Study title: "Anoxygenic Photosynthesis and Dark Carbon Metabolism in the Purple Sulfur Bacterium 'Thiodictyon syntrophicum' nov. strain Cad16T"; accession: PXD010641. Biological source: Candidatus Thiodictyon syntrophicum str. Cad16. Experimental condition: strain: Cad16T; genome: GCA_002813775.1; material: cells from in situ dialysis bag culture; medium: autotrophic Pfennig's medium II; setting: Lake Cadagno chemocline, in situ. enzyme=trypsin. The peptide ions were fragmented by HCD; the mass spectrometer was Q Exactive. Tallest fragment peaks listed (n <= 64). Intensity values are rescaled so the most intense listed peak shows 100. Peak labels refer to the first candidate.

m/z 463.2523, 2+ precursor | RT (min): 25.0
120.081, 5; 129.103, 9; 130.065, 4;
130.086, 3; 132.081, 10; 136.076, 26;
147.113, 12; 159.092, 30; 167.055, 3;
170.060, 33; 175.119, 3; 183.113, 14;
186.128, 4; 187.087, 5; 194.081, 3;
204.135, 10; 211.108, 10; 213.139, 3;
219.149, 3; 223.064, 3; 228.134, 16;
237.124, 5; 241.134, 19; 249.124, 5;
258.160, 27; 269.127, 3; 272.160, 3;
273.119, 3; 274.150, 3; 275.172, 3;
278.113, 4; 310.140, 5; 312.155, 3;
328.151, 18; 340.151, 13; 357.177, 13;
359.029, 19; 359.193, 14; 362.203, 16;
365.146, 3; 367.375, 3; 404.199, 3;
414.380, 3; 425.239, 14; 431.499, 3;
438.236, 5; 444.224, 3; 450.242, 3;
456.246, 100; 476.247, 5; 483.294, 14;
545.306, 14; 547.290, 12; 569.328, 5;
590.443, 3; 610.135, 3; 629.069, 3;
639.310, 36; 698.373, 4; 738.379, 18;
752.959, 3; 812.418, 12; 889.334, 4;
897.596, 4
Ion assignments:
| m/z | ion |
|---|---|
| 147.113 | y1 |
| 359.193 | y3 |
| 456.246 | y4 |
| 569.328 | y5 |
| 698.373 | y6 |
| 812.418 | y7 |
| 228.134 | b2 |
| 357.177 | b3 |
| 129.103 | y1-H2O |
| 130.086 | y1-NH3 |
| 438.236 | y4-H2O |
| 211.108 | b2-NH3 |
| 340.151 | b3-NH3 |
| 310.140 | int PPD |
Candidates: {"LNELPPDK": "99%"}
PTMs: none
Calculated mass: 924.4916 Da
Matched intensity: 33%
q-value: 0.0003
Taxon: Candidatus Thiodictyon
Measured neutral mass: 924.490 Da
Residues the ladder does not order: P6-D7